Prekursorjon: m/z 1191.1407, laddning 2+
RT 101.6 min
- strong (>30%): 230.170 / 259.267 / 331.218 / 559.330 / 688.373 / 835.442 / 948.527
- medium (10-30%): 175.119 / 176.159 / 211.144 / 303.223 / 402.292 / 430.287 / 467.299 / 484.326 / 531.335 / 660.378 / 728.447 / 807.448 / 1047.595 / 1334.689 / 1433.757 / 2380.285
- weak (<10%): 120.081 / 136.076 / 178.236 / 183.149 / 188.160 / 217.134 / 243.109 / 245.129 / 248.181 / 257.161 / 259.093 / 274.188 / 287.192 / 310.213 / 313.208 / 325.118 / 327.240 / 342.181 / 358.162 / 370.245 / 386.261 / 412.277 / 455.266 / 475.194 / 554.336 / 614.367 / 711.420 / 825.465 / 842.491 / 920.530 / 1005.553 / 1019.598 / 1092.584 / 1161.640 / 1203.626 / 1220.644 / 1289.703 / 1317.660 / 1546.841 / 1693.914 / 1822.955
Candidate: (tmt)-TVEEFIVNQSYNPFPLVR (confidence 99%)
Mods: a TMT 6/10/11-plex tag on the N-terminus; Molecular formula: C108[13C]4H170N25[15N]O31; Monoisotopic mass: 2380.2630 Da; Error: +1.6 ppm; Backbone bonds with an ion: 15 of 17; Protein: Stage V sporulation protein AF (spoVAF, P31845); Position in protein: 220-237; Organism: Bacillus subtilis; Observed mass: 2380.267 Da
Peak assignments:
ion	m/z
immonium F	120.081
immonium Y	136.076
y1	175.119
internal PL-CO	183.149
internal PL	211.144
internal PF-CO	217.134
intact tag	230.170
internal NQ	243.109
internal PF	245.129
y2-NH3	257.161
internal EE	259.093
y2	274.188
a1	303.223
internal PLV	310.213
b1	331.218
internal VNQ	342.181
internal VEE	358.162
y3-NH3	370.245
a2	402.292
b2-H2O	412.277
b2	430.287
internal PFPL	455.266
y4-NH3	467.299
y4	484.326
a3	531.335
internal PFPLV	554.336
b3	559.330
y5-NH3	614.367
a4	660.378
b4	688.373
y6-NH3	711.420
y6	728.447
a5	807.448
y7-NH3	825.465
b5	835.442
y7	842.491
a6	920.530
b6	948.527
y8	1005.553
a7	1019.598
b7	1047.595
y9	1092.584
b8	1161.640
y10-NH3	1203.626
y10	1220.644
b9	1289.703
y11-NH3	1317.660
y11	1334.689
y12	1433.757
y13	1546.841
y14	1693.914
y15	1822.955

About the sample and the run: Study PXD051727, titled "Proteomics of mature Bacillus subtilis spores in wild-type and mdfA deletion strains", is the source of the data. The sample material stems from Bacillus subtilis PY79. Conditions of this sample: strain: PY79; material: mature spores; extract: high pH reversed-phase peptide fraction; fraction: 6. Cleaved with trypsin. The instrument in this experiment was Orbitrap Fusion.